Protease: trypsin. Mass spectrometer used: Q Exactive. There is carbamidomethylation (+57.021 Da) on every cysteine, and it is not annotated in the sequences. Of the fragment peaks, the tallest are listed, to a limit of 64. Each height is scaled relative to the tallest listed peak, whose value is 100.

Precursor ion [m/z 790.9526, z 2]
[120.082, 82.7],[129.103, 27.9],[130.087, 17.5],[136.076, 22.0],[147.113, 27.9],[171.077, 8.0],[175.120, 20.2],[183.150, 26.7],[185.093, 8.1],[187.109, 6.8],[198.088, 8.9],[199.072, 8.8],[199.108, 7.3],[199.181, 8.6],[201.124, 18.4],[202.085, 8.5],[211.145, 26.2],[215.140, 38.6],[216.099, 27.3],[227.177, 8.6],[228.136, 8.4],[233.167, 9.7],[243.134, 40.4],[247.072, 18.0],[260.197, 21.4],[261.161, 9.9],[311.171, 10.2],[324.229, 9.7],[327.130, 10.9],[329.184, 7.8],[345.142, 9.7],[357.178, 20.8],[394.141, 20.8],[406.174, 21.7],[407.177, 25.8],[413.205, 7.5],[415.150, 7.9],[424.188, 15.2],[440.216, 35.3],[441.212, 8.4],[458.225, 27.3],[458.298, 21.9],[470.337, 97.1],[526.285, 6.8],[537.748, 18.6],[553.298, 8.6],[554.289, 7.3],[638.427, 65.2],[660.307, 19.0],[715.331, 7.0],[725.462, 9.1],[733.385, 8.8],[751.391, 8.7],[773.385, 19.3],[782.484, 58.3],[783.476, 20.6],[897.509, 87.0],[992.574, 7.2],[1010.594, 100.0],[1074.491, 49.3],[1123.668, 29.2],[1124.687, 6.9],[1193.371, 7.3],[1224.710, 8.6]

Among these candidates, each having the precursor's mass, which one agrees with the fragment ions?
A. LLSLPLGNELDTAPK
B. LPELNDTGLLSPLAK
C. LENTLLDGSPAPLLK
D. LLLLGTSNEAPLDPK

C fits best.

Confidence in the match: secure
Marked peaks: y1 (147.113), y2 (260.197), y4 (470.337), y6 (638.427), y7 (725.462), y8 (782.484), y9 (897.509), y10 (1010.594), y11 (1123.668), y12 (1224.710), b2 (243.134), b3 (357.178), b4 (458.225), y1-H2O (129.103), y1-NH3 (130.087), y10-H2O (992.574), b4-H2O (440.216), b5-H2O (553.298), b5-NH3 (554.289), a2 (215.140), a3 (329.184), int(PL-CO) (183.150), int(SP) (185.093), int(NT-H2O) (198.088), int(LL-CO) (199.181), int(PL) (211.145), int(NT) (216.099), int(LL) (227.177), int(PLL) (324.229), int(ENT-H2O) (327.130), int(ENT) (345.142)